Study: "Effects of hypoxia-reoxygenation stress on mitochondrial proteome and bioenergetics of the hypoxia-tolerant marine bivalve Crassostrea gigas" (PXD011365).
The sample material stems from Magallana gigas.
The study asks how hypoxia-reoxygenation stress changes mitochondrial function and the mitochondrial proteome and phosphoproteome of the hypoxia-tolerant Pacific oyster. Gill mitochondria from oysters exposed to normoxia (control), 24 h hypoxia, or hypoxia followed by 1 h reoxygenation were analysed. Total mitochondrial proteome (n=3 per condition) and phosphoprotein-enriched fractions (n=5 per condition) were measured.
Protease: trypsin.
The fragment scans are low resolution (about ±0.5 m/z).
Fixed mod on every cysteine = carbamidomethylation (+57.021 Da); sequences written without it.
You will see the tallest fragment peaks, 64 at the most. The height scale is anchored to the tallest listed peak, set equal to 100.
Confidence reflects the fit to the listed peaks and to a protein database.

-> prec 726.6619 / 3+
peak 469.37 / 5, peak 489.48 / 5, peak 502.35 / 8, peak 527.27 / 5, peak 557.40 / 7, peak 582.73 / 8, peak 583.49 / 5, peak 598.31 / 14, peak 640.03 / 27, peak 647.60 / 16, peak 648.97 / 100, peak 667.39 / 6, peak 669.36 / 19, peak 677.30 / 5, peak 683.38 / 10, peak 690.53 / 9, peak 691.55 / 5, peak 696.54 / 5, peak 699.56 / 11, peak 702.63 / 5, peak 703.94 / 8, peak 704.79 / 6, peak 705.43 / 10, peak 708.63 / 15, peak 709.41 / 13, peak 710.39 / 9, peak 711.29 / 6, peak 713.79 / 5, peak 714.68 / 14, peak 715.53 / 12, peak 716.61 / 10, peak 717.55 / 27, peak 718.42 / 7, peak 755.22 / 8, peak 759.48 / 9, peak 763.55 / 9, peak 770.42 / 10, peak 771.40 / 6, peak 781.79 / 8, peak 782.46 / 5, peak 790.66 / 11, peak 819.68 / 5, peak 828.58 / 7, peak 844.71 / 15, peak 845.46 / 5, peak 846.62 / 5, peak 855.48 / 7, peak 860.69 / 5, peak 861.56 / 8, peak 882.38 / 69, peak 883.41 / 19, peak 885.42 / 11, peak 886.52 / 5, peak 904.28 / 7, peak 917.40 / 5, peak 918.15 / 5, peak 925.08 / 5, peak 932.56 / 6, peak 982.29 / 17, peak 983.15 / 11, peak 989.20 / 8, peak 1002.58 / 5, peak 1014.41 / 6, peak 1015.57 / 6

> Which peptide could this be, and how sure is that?
SNLTSHLEPGQEDTAEFM(ox)R
Probability correct: 99%

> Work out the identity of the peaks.
469.37 y3; 598.31 y4; 669.36 y5; 770.42 y6; 885.42 y7; 1014.41 y8; 648.97 y11++; 932.56 y16++; 989.20 y17++; 647.60 b12++; 855.48 b16++; 1002.58 b18++; 882.38 b8 or y15++; 771.40 y6 iso1; 886.52 y7 iso1

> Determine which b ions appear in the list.
b12, b16 and b18.